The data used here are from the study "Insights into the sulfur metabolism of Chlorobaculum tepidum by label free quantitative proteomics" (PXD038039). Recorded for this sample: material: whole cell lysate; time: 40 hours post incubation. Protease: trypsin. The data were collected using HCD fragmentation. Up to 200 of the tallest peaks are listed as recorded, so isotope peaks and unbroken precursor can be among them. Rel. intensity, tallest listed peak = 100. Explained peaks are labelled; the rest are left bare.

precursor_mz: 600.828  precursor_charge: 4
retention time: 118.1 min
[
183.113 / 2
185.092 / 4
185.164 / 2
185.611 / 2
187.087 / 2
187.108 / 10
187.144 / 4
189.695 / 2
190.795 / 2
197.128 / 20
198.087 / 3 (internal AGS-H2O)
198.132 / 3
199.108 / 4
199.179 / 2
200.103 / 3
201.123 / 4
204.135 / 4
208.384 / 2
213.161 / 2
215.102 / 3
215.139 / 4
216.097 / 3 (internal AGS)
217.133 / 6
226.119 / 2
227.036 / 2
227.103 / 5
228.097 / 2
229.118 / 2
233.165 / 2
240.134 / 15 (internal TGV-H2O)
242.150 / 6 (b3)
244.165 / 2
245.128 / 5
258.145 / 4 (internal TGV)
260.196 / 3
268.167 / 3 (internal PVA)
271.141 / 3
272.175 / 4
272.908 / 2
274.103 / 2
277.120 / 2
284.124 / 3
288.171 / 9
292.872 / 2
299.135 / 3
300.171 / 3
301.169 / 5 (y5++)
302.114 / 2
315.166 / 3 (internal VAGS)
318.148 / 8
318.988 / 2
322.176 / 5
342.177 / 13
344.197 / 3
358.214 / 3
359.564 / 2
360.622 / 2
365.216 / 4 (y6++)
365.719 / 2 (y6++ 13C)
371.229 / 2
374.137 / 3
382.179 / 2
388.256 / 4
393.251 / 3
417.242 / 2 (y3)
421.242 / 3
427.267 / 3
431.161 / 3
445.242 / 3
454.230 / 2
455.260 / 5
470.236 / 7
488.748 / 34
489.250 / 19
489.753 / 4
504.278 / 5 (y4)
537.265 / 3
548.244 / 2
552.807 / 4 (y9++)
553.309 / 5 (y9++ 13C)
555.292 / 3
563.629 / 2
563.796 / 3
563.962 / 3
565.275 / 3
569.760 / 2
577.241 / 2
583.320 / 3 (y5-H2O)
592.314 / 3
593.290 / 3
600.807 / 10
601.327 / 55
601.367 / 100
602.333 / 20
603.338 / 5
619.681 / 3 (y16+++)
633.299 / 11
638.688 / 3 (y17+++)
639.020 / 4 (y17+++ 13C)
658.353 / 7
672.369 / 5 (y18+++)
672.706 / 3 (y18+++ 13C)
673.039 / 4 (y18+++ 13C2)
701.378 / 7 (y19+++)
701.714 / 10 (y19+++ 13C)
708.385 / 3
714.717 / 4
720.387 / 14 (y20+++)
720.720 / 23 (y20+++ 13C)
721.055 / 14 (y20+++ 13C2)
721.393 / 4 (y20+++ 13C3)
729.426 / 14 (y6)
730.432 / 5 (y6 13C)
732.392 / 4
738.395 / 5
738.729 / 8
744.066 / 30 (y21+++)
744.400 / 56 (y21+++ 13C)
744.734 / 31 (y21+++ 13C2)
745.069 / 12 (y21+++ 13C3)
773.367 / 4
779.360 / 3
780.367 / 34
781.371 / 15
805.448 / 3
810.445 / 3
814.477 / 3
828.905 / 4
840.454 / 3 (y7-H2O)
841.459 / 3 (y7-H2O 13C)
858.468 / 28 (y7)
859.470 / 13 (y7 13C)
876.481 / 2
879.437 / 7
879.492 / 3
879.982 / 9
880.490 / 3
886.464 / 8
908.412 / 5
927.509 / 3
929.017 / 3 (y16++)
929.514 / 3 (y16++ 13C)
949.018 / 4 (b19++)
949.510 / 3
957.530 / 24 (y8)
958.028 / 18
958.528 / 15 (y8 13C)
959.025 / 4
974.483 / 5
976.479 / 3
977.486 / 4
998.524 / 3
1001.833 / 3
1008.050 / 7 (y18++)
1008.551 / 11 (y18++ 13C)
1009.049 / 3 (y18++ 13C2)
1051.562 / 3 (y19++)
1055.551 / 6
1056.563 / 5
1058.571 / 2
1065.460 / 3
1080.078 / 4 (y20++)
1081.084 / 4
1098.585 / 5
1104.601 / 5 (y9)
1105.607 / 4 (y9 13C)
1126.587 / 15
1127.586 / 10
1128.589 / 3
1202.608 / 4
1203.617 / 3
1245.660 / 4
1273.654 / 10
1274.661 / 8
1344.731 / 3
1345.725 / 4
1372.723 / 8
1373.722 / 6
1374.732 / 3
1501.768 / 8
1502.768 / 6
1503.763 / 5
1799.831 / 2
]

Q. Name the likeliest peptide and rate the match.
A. AVAGSTGVTRPVAEFVEKPSLER
Confidence in the match: firm, 99%